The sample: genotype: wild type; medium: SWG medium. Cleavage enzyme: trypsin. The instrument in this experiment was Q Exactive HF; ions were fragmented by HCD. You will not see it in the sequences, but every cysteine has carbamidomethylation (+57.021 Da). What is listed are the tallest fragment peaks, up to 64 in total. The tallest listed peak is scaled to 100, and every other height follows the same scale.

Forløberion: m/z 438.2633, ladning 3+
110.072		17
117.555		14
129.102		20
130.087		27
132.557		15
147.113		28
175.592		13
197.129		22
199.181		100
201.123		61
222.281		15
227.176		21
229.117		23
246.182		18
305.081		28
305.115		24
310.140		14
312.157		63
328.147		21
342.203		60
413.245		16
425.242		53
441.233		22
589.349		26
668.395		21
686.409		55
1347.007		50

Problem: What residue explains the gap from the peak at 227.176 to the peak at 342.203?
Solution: For a gap of 115.027, the match is aspartate (D), with residue mass 115.027.

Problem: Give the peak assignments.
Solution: 129.102 -> y1-H2O, 130.087 -> y1-NH3, 147.113 -> y1, 199.181 -> a2, 201.123 -> int. ID-CO, 227.176 -> b2, 229.117 -> int. ID, 246.182 -> y2, 342.203 -> b3, 441.233 -> int. PTEI, 668.395 -> y6-H2O, 686.409 -> y6

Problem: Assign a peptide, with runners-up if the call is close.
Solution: LIDLTAPTEIVK
How sure: 99%
Other candidates: none

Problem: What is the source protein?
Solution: Small ribosomal subunit protein uS10 domain-containing protein (SMACR_05897, A0A8S8ZYX1), residues 190 to 201.

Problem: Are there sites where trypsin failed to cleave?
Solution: No missed cleavages.

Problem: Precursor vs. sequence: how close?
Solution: Calculated m/z: 438.2623; error: +2.4 ppm.